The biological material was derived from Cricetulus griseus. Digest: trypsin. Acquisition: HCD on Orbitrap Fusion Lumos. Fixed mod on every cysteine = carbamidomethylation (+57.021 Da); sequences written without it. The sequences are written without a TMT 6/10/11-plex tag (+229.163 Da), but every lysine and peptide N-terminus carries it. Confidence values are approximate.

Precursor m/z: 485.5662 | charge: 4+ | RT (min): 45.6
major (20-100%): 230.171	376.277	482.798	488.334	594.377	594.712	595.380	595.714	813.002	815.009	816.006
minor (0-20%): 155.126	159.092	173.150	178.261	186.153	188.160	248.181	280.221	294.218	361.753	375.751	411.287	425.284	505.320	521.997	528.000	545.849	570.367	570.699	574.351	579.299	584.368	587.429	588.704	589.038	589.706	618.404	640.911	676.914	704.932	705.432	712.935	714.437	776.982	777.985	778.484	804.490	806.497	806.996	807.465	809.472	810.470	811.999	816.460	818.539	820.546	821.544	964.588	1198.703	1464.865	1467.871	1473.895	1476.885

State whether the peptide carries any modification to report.
No modification to report.

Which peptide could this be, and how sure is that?
KYVDKLEK, near certain

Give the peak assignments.
* 595.38 = y6++
* 230.17 = whole tag
* 482.80 = b4++
* 488.33 = y4++
* 376.28 = y1+
* 505.32 = y2+
* 676.91 = y7++
* 618.40 = y3+
* 375.75 = b2++
* 294.22 = b1++
* 545.85 = y5++
* 964.59 = b4+
* 425.28 = b3++
* 522.00 = b7+++
* 587.43 = b1+